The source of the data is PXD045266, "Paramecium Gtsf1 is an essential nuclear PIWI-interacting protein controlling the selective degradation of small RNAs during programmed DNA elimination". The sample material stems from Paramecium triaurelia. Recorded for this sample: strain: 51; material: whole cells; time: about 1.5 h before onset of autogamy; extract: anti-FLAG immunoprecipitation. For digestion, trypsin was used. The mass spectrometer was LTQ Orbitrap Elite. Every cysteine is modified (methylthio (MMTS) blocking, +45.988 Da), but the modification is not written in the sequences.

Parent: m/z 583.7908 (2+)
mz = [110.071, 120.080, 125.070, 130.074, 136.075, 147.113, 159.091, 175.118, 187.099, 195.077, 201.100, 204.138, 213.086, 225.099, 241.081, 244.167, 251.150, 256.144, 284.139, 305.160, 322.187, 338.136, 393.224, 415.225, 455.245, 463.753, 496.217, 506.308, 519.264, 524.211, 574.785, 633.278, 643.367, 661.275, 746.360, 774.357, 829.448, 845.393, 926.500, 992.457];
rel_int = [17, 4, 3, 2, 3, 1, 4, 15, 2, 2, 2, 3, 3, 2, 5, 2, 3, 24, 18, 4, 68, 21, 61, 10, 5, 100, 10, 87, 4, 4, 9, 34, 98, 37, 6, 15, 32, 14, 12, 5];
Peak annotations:
imm H: 110.071
imm F: 120.080
imm W: 159.091
y1: 175.118
a2: 213.086
b2: 241.081
int. HL: 251.150
int. PW-CO: 256.144
int. PW: 284.139
y2-NH3: 305.160
y2: 322.187
b3: 338.136
y3: 393.224
y6^2: 415.225
y7-NH3^2: 455.245
y7^2: 463.753
a4: 496.217
y4: 506.308
y8-H2O^2: 519.264
b4: 524.211
prec-H2O^2: 574.785
a5: 633.278
y5: 643.367
b5: 661.275
a6: 746.360
b6: 774.357
y6: 829.448
b7: 845.393
y7: 926.500
b8: 992.457
Match: (-17.03)-QEPWHLAFR - secure, 99%
Mods: cyclisation to pyroglutamate on the N-terminus
Chemical formula: C56H75N15O13
Monoisotopic mass: 1165.5669 Da
Explained intensity: 97%
Bonds covered: 7 of 8
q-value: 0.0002
Measured neutral mass: 1165.567 Da
Stretches of unproven order: Q1-E2